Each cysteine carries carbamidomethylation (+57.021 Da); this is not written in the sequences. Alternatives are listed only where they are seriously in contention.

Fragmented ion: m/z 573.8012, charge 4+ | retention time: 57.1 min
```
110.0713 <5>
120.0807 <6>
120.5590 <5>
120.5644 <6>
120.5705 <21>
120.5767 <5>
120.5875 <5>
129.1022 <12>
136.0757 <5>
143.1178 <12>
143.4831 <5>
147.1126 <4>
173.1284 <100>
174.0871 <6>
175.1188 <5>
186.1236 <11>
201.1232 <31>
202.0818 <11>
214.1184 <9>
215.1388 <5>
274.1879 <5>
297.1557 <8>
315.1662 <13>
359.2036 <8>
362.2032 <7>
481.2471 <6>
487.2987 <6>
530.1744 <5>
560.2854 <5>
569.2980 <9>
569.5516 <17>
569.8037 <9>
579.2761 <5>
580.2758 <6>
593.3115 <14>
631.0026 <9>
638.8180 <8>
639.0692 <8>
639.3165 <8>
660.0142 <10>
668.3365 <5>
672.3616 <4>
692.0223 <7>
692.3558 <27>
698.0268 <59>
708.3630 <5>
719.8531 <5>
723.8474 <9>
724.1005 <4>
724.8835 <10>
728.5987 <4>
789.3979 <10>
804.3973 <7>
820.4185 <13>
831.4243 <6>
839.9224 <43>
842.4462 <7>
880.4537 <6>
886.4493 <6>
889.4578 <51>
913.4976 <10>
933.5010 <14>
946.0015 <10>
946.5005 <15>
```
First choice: SLNSIVTELENKRIDW[Dioxidation]QSK
Estimated confidence: 90%
Modifications: dioxidation on W16; Elemental formula: C98H162N28O35; Cleavages seen: 11 of 18; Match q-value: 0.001; Taxon: Caenorhabditis elegans; Precursor neutral mass: 2291.176 Da
Interpreted peaks:
  129.1022 y1-H2O
  147.1126 y1
  173.1284 a2
  174.0871 internal NS-CO
  201.1232 b2
  202.0818 internal NS
  297.1557 b3-H2O
  315.1662 b3
  362.2032 y3
  560.2854 y13+++
  569.2980 parent-H2O++++
  569.5516 parent-H2O++++ isotope
  569.8037 parent-H2O++++ 2nd isotope
  580.2758 y4
  593.3115 y14+++
  631.0026 y15+++
  660.0142 y16+++
  668.3365 y10++
  698.0268 y17+++
  724.8835 y11++
  789.3979 y12++
  839.9224 y13++
  880.4537 y14-H2O++
  889.4578 y14++
  946.0015 y15++
  946.5005 y15++ isotope

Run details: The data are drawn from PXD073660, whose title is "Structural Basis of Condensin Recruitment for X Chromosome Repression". The analysed material came from Caenorhabditis elegans. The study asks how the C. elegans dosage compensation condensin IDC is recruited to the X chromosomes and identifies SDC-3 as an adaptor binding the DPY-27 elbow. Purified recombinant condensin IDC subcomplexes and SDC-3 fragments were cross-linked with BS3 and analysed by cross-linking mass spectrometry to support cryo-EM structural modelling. Conditions of this sample: treatment: BS3 cross-linking; dose: 0.5 mM BS3; extract: in-gel trypsin digest of cross-linked bands. Enzyme: trypsin. Note that the instrument was Orbitrap Ascend.